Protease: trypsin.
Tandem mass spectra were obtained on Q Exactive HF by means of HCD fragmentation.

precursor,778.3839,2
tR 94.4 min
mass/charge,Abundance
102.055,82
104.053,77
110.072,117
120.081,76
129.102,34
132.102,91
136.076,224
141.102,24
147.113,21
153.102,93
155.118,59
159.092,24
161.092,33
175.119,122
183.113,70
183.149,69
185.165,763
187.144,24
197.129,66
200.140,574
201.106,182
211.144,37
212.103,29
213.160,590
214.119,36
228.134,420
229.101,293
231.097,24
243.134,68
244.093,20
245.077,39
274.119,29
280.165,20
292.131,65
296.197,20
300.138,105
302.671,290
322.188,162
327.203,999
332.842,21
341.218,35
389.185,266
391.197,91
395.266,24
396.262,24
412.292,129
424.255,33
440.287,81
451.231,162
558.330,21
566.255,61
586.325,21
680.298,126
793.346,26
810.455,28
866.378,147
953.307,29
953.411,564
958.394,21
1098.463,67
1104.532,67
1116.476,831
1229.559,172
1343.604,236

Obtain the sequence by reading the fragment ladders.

The precursor at m/z 778.3839, charge 2+, has a neutral mass of 1554.753 Da.

y-ion series, C-terminus onward, starting at 19.018 (water plus a proton):
y1 175.119: +156.101 = R
y2 322.188: +147.069 = F
y3 451.231: +129.043 = E
y4 566.255: +115.024 = D
y5 680.298: +114.043 = N
y6 866.378: +186.080 = W
y7 953.411: +87.033 = S
y8 1116.476: +163.065 = Y
y9 1229.559: +113.083 = L/I
y10 1343.604: +114.045 = N
The whole peptide (MH+) lies 212.16 above the last y ion, matching tentatively L/I + V, order unknown

In the b series, reading runs from the N-terminus and begins at a proton (1.007):
b2 213.160: +212.153 = tentatively L/I + V, order unknown
b3 327.203: +114.043 = N
b4 440.287: +113.084 = L/I

Putting the steps together: [gap 212.153]NLYSWNDEFR. This is not a full sequence. L stands for leucine or isoleucine, which have the same mass.

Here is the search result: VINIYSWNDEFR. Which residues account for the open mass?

- VI: calculated 212.152, observed 212.153
Its calculated mass is 1554.747 Da, and the precursor gives 1554.753.

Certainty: 99%
Fragment matches:
- y1, 175.12
- y2, 322.19
- y3, 451.23
- y4, 566.26
- y5, 680.30
- y6, 866.38
- y7, 953.41
- y8, 1116.48
- y9, 1229.56
- y10, 1343.60
- b2, 213.16
- b3, 327.20
- b4, 440.29
- y8-H2O, 1098.46
- b5-NH3, 586.33
- a2, 185.17
- a4, 412.29
- internal IN-CO, 200.14
- internal IN, 228.13
- internal DE, 245.08
- internal SW, 274.12
- internal INI, 341.22
- internal NIY, 391.20
- immonium E, 102.06
- immonium F, 120.08
- immonium Y, 136.08
- immonium W, 159.09